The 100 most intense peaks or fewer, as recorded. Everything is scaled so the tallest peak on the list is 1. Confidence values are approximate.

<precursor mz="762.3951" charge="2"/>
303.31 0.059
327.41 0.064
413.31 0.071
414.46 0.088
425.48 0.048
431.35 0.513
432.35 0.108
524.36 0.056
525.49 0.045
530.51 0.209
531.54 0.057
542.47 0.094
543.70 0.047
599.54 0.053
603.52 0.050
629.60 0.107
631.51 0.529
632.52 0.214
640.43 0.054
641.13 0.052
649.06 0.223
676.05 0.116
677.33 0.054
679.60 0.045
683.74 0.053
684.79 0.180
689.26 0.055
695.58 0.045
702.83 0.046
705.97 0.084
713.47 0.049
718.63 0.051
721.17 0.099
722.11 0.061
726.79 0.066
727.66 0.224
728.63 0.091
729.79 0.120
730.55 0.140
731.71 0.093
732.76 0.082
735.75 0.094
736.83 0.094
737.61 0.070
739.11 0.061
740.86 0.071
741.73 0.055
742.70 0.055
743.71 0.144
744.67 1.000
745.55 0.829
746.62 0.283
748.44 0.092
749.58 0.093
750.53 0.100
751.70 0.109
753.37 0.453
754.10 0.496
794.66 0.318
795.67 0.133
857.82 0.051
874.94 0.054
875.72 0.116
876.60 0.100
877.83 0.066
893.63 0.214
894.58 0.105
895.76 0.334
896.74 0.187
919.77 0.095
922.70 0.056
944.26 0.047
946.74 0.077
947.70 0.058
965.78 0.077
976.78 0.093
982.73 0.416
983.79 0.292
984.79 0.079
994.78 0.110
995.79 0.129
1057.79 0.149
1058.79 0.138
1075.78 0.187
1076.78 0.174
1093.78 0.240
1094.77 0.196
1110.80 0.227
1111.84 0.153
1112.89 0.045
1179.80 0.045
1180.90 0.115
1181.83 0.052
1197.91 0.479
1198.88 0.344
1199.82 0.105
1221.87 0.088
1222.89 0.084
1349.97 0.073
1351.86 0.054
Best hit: GVAVSQSTYTVQQR (confidence 99%)
Molecular formula: C64H106N20O23
Error: +1.1 ppm
Cleavages seen: 11 of 13
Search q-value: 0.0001
Neutral mass: 1522.776 Da
Order taken from the database: G1-V2, Q13-R14
Peak annotations: 631.51 = y5 | 431.35 = y3 | 1197.91 = y10 | 753.37 = precursor-18(2+) | 982.73 = y8 | 1198.88 = y10 iso1 | 895.76 = y7 | 794.66 = y6 | 983.79 = y8 iso1 | 1093.78 = b11 | 1110.80 = y9 | 649.06 = y11(2+) | 632.52 = y5 iso1 | 893.63 = b9 | 530.51 = y4 | 1094.77 = b11 iso1 | 1075.78 = b11-18 | 896.74 = y7 iso1 | 684.79 = y12(2+) | 1111.84 = y9 iso1 | 730.55 = b8 | 795.67 = y6 iso1 | 875.72 = b9-18 | 994.78 = b10 | 432.35 = y3 iso1 | 629.60 = b7 | 894.58 = b9 iso1 | 542.47 = b6 | 976.78 = b10-18 | 1221.87 = b12 | 414.46 = b5 | 1222.89 = b12 iso1 | 327.41 = b4 | 303.31 = y2 | 531.54 = y4 iso1 | 599.54 = y10(2+) | 713.47 = b8-17 | 1179.80 = y10-18

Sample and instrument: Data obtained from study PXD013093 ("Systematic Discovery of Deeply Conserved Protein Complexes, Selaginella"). The sample derives from Selaginella moellendorffii. Cleavage enzyme: trypsin. Mass spectrometer: Orbitrap Fusion Lumos. MS2 resolution: low (0.5 m/z tolerance).